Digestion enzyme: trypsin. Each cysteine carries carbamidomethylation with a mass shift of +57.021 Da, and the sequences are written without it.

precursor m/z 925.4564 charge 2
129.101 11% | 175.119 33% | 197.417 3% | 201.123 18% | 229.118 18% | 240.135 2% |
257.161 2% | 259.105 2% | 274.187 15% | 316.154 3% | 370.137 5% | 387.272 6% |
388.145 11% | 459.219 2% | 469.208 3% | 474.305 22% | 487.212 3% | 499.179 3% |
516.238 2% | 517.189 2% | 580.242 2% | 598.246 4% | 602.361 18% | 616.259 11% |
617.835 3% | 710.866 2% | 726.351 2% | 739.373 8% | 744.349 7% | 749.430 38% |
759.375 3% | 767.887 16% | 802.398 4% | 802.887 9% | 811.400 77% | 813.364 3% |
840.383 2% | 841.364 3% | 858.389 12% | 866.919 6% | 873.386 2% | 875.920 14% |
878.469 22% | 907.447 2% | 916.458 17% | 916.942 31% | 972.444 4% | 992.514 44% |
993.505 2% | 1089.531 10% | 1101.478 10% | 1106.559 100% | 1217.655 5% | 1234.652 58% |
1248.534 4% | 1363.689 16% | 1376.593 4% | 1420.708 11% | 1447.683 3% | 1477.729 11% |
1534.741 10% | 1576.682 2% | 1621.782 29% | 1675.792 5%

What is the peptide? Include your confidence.
VESGGGEKNNEFQSLVR
Match probability: 99%

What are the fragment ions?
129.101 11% unknown | 175.119 33% y1 | 197.417 3% unknown | 201.123 18% a2 | 229.118 18% b2 | 240.135 2% unknown |
257.161 2% y2-NH3 | 259.105 2% int(SGGG) | 274.187 15% y2 | 316.154 3% b3 | 370.137 5% unknown | 387.272 6% y3 |
388.145 11% unknown | 459.219 2% a6 | 469.208 3% b6-H2O | 474.305 22% y4 | 487.212 3% b6 | 499.179 3% unknown |
516.238 2% unknown | 517.189 2% unknown | 580.242 2% unknown | 598.246 4% b7-H2O | 602.361 18% y5 | 616.259 11% b7 |
617.835 3% y10^2 | 710.866 2% y12^2 | 726.351 2% b8-H2O | 739.373 8% y13^2 | 744.349 7% b8 | 749.430 38% y6 |
759.375 3% y14-NH3^2 | 767.887 16% y14^2 | 802.398 4% y15-H2O^2 | 802.887 9% y15-NH3^2 | 811.400 77% y15^2 | 813.364 3% unknown |
840.383 2% b9-H2O | 841.364 3% b9-NH3 | 858.389 12% b9 | 866.919 6% y16-H2O^2 | 873.386 2% unknown | 875.920 14% y16^2 |
878.469 22% y7 | 907.447 2% unknown | 916.458 17% precursor-H2O^2 | 916.942 31% precursor-NH3^2 | 972.444 4% b10 | 992.514 44% y8 |
993.505 2% unknown | 1089.531 10% y9-NH3 | 1101.478 10% b11 | 1106.559 100% y9 | 1217.655 5% unknown | 1234.652 58% y10 |
1248.534 4% b12 | 1363.689 16% y11 | 1376.593 4% b13 | 1420.708 11% y12 | 1447.683 3% unknown | 1477.729 11% y13 |
1534.741 10% y14 | 1576.682 2% unknown | 1621.782 29% y15 | 1675.792 5% b16

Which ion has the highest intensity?
The peak at m/z 1106.559 is the ion y9, which here means the last 9 residues (NNEFQSLVR), charge 1+.

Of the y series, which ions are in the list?
y1, y2, y3, y4, y5, y6, y7, y8, y9, y10, y11, y12, y13, y14, y15 and y16.

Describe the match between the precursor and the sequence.
The m/z should be 925.4556 in theory, so the error is +0.9 ppm.